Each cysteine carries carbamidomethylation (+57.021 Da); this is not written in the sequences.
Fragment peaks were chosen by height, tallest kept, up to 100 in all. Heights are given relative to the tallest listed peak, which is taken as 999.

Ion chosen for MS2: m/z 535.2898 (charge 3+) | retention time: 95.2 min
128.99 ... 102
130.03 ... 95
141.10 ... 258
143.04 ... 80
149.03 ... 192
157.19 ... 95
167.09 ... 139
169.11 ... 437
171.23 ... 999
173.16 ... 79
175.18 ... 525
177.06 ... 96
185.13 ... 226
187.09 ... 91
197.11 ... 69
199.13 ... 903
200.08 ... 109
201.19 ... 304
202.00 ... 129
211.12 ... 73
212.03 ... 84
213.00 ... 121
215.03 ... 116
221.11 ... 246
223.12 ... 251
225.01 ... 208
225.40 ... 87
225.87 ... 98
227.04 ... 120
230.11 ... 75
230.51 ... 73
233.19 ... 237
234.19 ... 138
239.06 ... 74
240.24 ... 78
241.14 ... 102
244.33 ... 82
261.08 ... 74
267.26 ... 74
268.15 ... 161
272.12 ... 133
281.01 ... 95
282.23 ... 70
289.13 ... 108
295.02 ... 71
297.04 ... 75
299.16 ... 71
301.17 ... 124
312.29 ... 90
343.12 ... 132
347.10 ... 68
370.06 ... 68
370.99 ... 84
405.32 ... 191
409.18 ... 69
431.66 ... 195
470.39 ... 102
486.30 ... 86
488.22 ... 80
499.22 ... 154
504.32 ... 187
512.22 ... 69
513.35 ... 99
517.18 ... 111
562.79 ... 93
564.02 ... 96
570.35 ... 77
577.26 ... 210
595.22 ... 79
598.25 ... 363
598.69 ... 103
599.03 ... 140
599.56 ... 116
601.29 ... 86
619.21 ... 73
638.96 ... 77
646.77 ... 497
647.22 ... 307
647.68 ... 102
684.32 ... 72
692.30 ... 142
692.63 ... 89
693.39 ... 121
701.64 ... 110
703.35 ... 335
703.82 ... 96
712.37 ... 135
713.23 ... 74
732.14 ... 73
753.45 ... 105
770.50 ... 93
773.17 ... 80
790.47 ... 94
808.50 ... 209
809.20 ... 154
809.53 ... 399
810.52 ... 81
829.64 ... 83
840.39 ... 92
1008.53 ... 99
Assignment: VVLPAVSMDDVFRR
Probability: 0.99
Calculated monoisotopic mass: 1602.8552 Da
Error: -4.7 ppm
Share of listed intensity explained: 29%
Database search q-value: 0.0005
Protein: Uncharacterized protein (AB1Y20_001099, A0AB34KAA6)
Species: Prymnesium parvum
Neutral mass: 1602.848 Da
Labelled peaks:
175.18,y1+ +R
577.26,y4+ +VFR
692.30,y5+ +D
513.35,y8++ +SMD
562.79,y9++ +V
598.25,y10++ +A
646.77,y11++ +P
703.35,y12++ +L
199.13,b2+ +VV
312.29,b3+ +L
409.18,b4+ +P
564.02,b11++
171.23,a2+

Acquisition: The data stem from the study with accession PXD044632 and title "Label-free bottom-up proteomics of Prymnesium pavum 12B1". organism=Prymnesium parvum. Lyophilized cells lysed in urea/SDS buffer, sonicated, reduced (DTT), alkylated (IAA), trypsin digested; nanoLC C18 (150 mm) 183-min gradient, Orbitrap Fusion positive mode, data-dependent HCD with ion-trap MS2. Sample conditions: strain: 12B1; material: lyophilized cell pellet; extract: tryptic peptides (urea/SDS lysate). Proteins were cut into peptides with trypsin. Fragmentation by HCD; spectra measured on Orbitrap Fusion. Expect fragment mass errors of up to 0.5 m/z.